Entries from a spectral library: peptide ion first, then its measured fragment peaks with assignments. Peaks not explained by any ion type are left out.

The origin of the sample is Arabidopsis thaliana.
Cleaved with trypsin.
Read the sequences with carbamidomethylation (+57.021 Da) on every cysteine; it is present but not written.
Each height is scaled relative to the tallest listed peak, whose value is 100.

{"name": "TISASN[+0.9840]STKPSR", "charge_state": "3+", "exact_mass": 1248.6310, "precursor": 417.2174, "msms": {"158.091": [3, "y1-NH3+"], "159.076": [18, "int. SA"], "175.118": [11, "y1+"], "187.144": [100, "a2+"], "201.122": [3, "int. IS"], "215.139": [11, "b2+"], "228.099": [3, "int. SAS-H2O"], "230.151": [3, "int. TK"], "246.107": [4, "int. SAS"], "338.192": [19, "y6++"], "359.204": [22, "y3+"], "387.192": [3, "y7-NH3++"], "395.707": [15, "y7++"], "430.220": [5, "y8-H2O++"], "439.223": [33, "y8++"], "474.741": [5, "y9++"], "475.242": [5, "y9++ M+1"], "487.301": [5, "y4+"], "509.253": [6, "y10-H2O++"], "518.257": [33, "y10++"], "588.347": [9, "y5+"], "675.382": [14, "y6+"], "790.406": [11, "y7+"], "877.440": [20, "y8+"]}}
Chance of being right: 99%